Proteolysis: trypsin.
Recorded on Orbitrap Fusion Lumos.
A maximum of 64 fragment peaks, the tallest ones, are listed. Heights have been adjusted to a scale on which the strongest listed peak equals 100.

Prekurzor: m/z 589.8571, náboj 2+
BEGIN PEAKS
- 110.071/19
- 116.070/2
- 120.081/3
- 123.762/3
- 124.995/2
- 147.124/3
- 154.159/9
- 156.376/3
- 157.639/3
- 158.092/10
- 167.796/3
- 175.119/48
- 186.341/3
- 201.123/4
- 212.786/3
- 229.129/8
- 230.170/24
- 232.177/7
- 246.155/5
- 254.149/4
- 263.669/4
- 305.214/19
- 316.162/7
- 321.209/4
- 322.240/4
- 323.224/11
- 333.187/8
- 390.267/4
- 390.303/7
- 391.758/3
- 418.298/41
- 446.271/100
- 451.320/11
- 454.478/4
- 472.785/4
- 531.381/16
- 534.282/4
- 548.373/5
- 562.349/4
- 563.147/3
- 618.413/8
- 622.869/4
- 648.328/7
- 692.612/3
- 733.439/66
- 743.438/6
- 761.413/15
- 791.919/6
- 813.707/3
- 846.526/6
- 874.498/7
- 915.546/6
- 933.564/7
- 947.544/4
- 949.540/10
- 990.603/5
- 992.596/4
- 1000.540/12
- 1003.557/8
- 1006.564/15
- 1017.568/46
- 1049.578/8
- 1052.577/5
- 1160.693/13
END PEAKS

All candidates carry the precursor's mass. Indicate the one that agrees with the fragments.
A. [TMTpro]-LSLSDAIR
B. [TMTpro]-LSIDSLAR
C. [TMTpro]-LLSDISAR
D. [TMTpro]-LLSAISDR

Option C. Ion matches (b and y): 4 for A, 8 for B, 12 for C and 6 for D.

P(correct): 0.99
Ions assigned: 158.092 -> y1-17; 175.119 -> y1; 201.123 -> internal LS; 229.129 -> y2-17; 246.155 -> y2; 305.214 -> intact tag; 316.162 -> y3-17; 333.187 -> y3; 390.303 -> a1; 418.298 -> b1; 446.271 -> y4; 531.381 -> b2; 618.413 -> b3; 648.328 -> y6; 733.439 -> b4; 761.413 -> y7; 846.526 -> b5; 915.546 -> b6-18; 933.564 -> b6